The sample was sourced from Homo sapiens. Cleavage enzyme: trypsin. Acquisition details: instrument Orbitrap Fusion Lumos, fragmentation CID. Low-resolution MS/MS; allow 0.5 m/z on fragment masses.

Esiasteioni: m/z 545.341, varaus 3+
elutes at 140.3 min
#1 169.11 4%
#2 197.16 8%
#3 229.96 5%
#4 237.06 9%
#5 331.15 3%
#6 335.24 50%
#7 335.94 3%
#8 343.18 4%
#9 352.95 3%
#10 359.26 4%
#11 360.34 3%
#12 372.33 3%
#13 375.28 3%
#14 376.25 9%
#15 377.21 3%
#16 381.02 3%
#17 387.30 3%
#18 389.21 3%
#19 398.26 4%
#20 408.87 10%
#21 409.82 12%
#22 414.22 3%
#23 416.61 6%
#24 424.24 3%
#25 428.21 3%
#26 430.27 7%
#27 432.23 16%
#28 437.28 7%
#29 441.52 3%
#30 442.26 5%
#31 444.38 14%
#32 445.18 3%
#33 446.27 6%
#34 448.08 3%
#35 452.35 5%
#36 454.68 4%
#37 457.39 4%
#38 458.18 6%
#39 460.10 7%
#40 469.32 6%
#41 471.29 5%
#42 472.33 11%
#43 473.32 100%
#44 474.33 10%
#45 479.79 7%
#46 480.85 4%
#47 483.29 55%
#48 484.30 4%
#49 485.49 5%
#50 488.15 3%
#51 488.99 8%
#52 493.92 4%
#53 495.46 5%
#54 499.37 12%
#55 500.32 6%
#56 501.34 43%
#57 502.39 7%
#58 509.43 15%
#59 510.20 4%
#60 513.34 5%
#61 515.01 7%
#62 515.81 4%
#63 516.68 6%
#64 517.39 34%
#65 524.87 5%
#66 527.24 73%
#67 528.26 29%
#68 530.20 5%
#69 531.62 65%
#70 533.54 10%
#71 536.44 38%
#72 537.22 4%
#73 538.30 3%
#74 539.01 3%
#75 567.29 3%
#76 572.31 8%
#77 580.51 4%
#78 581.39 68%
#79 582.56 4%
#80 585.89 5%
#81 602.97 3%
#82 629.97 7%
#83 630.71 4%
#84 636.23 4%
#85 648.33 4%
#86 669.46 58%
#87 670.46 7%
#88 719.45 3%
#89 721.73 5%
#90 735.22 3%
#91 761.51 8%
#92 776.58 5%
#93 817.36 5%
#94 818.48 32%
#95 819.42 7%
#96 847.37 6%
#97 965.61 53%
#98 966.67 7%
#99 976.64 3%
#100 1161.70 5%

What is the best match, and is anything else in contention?
(tmt)-ALFSIGFPVPK(tmt)
Assignment confidence: near certain, 98%

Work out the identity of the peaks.
376.25: y1 +K(tmt); 473.32: y2 +P; 237.06: y2^2+; 669.46: y4 +PV; 335.24: y4^2+; 408.87: y5^2+ +F; 437.28: y6^2+ +G; 493.92: y7^2+ +I; 414.22: b2 +(tmt)-AL; 648.33: b4 +FS; 761.51: b5 +I; 818.48: b6 +G; 409.82: b6^2+; 965.61: b7 +F; 483.29: b7^2+; 531.62: b8^2+ +P; 1161.70: b9 +V; 581.39: b9^2+; 359.26: y1-17; 377.21: y1 13C; 474.33: y2 13C; 670.46: y4 13C; 819.42: b6 13C; 966.67: b7 13C

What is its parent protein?
Acyl-CoA dehydrogenase family member 11 (ACAD11, Q709F0), residues 93 to 103.

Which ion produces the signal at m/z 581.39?
For m/z 581.39, the assignment is b9^2+: the first 9 residues (ALFSIGFPV), charge 2+.

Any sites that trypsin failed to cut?
No missed cleavages.